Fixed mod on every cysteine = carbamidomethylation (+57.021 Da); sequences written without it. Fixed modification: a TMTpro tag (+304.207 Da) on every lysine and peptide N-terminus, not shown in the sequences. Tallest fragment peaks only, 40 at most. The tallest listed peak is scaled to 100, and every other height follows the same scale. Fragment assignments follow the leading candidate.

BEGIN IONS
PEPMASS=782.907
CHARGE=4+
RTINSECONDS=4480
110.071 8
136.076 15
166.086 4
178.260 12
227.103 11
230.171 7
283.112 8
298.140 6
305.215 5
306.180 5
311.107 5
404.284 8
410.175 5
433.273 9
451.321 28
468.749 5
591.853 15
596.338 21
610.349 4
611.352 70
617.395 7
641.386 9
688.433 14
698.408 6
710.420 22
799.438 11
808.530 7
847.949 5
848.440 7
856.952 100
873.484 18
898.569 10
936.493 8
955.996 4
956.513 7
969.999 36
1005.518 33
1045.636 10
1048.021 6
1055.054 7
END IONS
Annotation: 451.321 is y(1) +K | 611.352 is y(2) +C | 306.180 is y(2)^2 | 710.420 is y(3) +V | 873.484 is y(4) +Y | 404.284 is b(1) +V | 617.395 is b(3) +VN | 688.433 is b(4) +A | 898.569 is b(6) +PI | 1045.636 is b(7) +F | 591.853 is b(8)^2 +H | 641.386 is b(9)^2 +V | 698.408 is b(10)^2 +N | 799.438 is b(12)^2 +SD | 856.952 is b(13)^2 +D | 969.999 is b(15)^2 +PE | 1005.518 is b(16)^2 +A | 1055.054 is b(17)^2 +V | 847.949 is b(13)-H2O^2 | 848.440 is b(13)-NH3^2 | 227.103 is internal PE | 283.112 is internal M(ox)Y-CO | 298.140 is internal PEA | 311.107 is internal M(ox)Y | 410.175 is internal VM(ox)Y | 110.071 is imm. H | 136.076 is imm. Y | 305.215 is whole tag
Best match: VVNAPIFHVNSDDPEAVM(ox)YVCK
Conf.: confident
Next best: none found
PTMs: oxidation on M18 | Formula: C127[13C]14H220N30[15N]4O41S2 | Theoretical neutral mass: 3127.5968 Da | Share of listed intensity explained: 84% | Backbone bonds with an ion: 17 of 21 | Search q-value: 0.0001 | Protein match: 2-oxoglutarate dehydrogenase complex component E1 (Ogdh, Q60597) | Location: 467-488 | Observed mass: 3127.599 Da

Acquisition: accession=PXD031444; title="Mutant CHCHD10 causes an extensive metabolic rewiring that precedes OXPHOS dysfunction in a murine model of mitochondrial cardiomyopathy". Sample: Mus musculus. Enzymatic digestion was performed using trypsin. The mass spectrometer used was Orbitrap Fusion Lumos, with HCD as the fragmentation method.